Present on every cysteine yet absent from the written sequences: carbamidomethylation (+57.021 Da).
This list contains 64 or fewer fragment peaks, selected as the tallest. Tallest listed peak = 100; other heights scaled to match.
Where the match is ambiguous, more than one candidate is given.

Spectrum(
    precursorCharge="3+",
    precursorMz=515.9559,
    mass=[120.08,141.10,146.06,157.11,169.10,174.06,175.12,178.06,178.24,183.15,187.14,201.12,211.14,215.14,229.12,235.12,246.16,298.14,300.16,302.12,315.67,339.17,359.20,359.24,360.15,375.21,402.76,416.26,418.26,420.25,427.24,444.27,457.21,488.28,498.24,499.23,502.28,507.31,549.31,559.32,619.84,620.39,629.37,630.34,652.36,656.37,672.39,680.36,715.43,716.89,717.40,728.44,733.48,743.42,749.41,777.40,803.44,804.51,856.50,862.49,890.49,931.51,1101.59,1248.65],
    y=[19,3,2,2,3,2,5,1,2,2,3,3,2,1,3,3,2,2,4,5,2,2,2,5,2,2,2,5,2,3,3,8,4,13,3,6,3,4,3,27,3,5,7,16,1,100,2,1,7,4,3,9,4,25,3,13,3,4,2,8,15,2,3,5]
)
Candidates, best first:
1) LPPHGLGAFPAELAR, 0.99
Elemental formula: C72H112N20O18 | Precursor error: -0.3 ppm | Backbone bonds with an ion: 14 of 14 | Protein match: Eukaryotic translation initiation factor 4E-binding protein Mextli isoform X1 (LOC113493257, A0A7E5VF71) | Position in protein: 462-476 | Species: Trichoplusia ni | Order not shown by the fragments: none
Explained peaks:
  175.12 y1
  246.16 y2
  359.24 y3
  488.28 y4
  559.32 y5
  656.37 y6
  803.44 y7
  931.51 y9
  1101.59 y11
  619.84 y12++
  716.89 y14++
  211.14 b2
  502.28 b5
  672.39 b7
  743.42 b8
  890.49 b9
  157.11 y1-H2O
  427.24 b4-H2O
  183.15 a2
  715.43 a8
  862.49 a9
  141.10 PA-CO internal
  169.10 PA internal
  235.12 PH internal
  298.14 PAE internal
  120.08 imm F

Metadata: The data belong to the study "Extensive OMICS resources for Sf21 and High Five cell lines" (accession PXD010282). The study covers Spodoptera frugiperda and Trichoplusia ni. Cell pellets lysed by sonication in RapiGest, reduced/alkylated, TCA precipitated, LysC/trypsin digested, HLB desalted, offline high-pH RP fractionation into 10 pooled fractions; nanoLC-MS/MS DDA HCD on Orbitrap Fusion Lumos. Recorded for this sample: strain: High Five; material: cells; extract: tryptic peptides, high pH reversed-phase prefractionated; method: MaxQuant Andromeda peak list, HCD FTMS. The proteins underwent trypsin digestion. The peak lists were processed by MaxQuant, which moves fragments of known charge to their 1+ m/z.